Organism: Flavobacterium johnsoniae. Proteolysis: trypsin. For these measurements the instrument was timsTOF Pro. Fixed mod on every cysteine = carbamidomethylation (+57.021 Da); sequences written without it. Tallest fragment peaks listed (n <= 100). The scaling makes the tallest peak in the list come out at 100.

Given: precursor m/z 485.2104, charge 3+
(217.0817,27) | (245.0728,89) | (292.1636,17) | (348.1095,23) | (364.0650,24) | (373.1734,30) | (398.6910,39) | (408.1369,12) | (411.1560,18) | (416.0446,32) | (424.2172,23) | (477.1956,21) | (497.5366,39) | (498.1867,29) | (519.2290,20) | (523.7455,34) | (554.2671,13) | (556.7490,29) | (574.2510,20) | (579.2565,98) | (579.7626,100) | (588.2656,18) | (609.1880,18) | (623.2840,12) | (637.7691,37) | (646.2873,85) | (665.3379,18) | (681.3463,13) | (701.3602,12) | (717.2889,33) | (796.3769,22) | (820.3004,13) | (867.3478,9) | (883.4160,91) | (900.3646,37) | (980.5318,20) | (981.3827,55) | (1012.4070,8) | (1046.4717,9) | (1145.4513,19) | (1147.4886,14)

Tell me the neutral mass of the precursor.
The calculation (m/z − 1.00728) × 3 returns 1452.609 Da.

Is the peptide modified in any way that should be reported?
Nope.

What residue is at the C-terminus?
Residue: lysine (K).

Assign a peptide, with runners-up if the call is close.
YDEYSDKENYK
Probability: 0.99
Other contenders: none

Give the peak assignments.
{"y2-H2O": 292.1636, "y6²⁺": 398.6910, "b3": 408.1369, "y3": 424.2172, "y8²⁺": 523.7455, "y9-H2O²⁺": 579.2565, "y9-NH3²⁺": 579.7626, "y9²⁺": 588.2656, "y5": 681.3463, "y6": 796.3769, "y7": 883.4160, "b8-H2O": 1012.4070, "y8": 1046.4717}

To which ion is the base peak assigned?
m/z 579.7626, ion y9-NH3²⁺, the last 9 residues (EYSDKENYK), charge 2+ after loss of ammonia.